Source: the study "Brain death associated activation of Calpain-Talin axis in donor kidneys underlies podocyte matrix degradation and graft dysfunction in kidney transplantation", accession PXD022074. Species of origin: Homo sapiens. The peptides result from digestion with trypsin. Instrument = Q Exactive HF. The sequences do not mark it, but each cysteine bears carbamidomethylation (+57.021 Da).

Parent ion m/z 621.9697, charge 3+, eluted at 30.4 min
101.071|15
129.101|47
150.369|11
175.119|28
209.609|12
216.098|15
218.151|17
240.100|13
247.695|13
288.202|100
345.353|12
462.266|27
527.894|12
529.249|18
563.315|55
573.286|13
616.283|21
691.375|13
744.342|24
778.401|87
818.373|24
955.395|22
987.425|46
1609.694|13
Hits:
- GRWESQQDVSQTTVSR: high, 99%
Mods: none
Formula: C76H122N26O29
Precursor mass error: +0.1 ppm
Intensity explained: 53%
Cleavages seen: 9 of 15
Species: Homo sapiens
Observed mass: 1862.887 Da
Identified fragments:
778.401	y(7)
563.315	y(5)
987.425	b(8)
175.119	y(1)
462.266	y(4)
744.342	b(6)
616.283	b(5)
529.249	b(4)
101.071	imm. Q
216.098	int SQ
691.375	y(6)